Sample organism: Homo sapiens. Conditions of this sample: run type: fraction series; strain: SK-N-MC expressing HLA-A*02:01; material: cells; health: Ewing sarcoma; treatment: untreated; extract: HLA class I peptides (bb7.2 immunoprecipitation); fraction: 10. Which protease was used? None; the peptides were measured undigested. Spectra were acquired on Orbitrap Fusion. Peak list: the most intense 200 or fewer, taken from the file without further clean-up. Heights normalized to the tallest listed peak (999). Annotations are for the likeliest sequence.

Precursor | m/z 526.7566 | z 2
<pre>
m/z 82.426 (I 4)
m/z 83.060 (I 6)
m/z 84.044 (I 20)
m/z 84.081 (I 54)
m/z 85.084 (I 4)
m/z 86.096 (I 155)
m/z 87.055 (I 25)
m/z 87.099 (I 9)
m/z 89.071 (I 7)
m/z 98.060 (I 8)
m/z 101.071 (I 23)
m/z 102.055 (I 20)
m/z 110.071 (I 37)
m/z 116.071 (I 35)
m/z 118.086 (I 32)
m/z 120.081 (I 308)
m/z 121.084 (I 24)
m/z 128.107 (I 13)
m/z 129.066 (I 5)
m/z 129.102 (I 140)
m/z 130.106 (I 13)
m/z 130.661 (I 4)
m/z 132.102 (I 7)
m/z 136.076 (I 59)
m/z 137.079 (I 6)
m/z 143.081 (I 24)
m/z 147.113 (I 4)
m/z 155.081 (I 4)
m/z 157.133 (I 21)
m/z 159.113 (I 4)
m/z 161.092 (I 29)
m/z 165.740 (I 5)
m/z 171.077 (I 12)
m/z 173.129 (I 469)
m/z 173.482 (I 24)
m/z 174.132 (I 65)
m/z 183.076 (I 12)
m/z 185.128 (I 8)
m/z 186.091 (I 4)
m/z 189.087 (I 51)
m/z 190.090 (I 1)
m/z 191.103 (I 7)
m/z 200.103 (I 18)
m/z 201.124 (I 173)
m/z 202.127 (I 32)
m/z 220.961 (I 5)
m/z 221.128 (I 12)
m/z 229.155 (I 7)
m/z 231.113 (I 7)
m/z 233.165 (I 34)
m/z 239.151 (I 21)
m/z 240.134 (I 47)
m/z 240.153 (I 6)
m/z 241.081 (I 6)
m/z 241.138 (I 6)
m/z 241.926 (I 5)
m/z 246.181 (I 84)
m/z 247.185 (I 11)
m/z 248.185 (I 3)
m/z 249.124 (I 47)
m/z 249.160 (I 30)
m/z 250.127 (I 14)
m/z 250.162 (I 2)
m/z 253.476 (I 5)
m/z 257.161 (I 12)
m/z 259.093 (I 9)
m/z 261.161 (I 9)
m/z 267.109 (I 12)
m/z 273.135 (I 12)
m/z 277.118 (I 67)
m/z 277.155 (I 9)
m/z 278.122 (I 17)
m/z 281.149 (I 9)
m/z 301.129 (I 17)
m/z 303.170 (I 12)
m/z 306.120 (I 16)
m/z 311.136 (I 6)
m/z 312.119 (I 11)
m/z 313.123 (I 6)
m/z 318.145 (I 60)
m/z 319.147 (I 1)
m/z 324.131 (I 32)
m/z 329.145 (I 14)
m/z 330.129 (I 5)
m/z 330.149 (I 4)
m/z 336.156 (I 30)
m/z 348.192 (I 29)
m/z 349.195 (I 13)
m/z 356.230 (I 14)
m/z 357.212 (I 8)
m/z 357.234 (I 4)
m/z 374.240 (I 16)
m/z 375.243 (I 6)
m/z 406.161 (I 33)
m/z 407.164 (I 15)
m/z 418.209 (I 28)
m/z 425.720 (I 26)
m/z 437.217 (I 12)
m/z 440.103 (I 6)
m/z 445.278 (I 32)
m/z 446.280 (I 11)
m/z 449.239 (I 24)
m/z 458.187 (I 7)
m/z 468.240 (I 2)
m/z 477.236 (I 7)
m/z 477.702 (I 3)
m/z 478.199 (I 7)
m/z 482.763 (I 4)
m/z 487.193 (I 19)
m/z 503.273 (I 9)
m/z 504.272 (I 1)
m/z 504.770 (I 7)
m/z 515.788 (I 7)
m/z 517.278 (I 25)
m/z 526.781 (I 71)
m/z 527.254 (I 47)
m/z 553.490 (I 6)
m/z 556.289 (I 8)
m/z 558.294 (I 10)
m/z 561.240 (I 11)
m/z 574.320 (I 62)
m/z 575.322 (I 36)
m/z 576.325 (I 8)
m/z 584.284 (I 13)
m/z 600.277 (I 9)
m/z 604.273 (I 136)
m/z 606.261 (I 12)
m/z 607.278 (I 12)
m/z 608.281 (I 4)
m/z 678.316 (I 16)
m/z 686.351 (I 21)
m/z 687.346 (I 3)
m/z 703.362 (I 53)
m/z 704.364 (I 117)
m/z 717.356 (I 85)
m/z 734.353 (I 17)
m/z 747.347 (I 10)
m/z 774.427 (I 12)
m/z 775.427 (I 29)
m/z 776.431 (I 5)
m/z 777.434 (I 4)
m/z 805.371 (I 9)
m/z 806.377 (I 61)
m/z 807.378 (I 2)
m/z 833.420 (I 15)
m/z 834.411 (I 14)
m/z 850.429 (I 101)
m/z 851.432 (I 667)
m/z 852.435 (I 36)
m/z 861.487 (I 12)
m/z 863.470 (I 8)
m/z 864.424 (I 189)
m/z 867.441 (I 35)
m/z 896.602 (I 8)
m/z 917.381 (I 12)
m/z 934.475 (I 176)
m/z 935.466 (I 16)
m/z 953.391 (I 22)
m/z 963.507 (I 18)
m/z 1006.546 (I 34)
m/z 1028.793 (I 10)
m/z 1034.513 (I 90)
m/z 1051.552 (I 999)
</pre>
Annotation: 120.081: Imm-F | 864.424: y7 | 86.096: Imm-L/I | 604.273: y5 | 717.356: y6 | 318.145: b3-H2O | 136.076: Imm-Y | 189.087: b2 | 110.071: Imm-H | 118.086: y1 | 324.131: internal-GEH | 336.156: b3 | 161.092: a2 | 418.209: y3 | 449.239: b4 | 121.084: Imm-F isotope | 102.055: Imm-E | 84.044: Imm-E-H2O | 487.193: internal-GEHY | 306.120: internal-GEH-H2O | 437.217: internal-IGEH | 171.077: b2-H2O | 87.099: Imm-L/I isotope | 281.149: y2 | 137.079: Imm-Y isotope | 190.090: b2 isotope | 319.147: b3-H2O isotope
Likeliest peptide: STFIGEHYV [very strong]
PTMs: none; Theoretical neutral mass: 1051.4975 Da; Bond coverage: 6 of 8; Protein match: Hepatocyte growth factor receptor (MET, P08581); Measured neutral mass: 1051.499 Da; Order not fixed by the main ion series: S1-T2, G5-E6
Further peaks fit a co-eluting peptide: SLFEEAQKV/2 at m/z 525.78, with 201.124: b2 | 246.181: y2 | 348.192: b3 | 374.240: y3 | 445.278: y4 | 477.236: b4 | 574.320: y5 | 703.362: y6 | 805.371: b7 | 850.429: y7